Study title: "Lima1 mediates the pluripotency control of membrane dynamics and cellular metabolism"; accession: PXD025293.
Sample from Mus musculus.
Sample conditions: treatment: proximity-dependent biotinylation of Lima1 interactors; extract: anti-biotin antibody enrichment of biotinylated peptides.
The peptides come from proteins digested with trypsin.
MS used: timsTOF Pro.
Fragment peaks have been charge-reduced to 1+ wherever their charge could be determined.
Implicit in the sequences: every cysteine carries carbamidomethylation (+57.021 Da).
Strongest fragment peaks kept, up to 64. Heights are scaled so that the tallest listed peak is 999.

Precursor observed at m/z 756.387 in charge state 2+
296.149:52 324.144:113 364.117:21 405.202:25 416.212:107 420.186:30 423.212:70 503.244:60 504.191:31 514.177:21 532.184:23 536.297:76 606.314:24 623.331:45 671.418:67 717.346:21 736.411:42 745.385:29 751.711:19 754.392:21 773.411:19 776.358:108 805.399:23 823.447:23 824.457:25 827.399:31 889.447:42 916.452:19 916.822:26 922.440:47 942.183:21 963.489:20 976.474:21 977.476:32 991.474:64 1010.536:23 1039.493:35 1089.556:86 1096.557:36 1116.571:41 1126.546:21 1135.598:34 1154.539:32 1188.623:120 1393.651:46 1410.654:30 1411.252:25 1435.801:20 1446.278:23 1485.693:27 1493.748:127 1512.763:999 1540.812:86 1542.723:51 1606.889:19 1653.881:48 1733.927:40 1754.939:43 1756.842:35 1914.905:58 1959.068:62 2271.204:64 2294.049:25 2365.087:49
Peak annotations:
416.212 → y4
503.244 → y5 +S
776.358 → y7 +SW
889.447 → y8 +I
976.474 → y9 +S
1089.556 → y10 +L
1188.623 → y11 +V
324.144 → b2 +HW
423.212 → b3 +V
536.297 → b4 +L
623.331 → b5 +S
736.411 → b6 +I
823.447 → b7 +S
1096.557 → b9 +WS
405.202 → b3-H2O
296.149 → a2
Suggested sequence: HWVLSISWSPDGK
Chance of being right: 99%
Modified residues: none; Elemental formula: C71H102N18O19; Calculated mass: 1510.7569 Da; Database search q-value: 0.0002; From protein: Notchless protein homolog 1 (Nle1, Q8VEJ4); Observed mass: 1510.759 Da; Order not shown by the fragments: H1-W2, P10-K13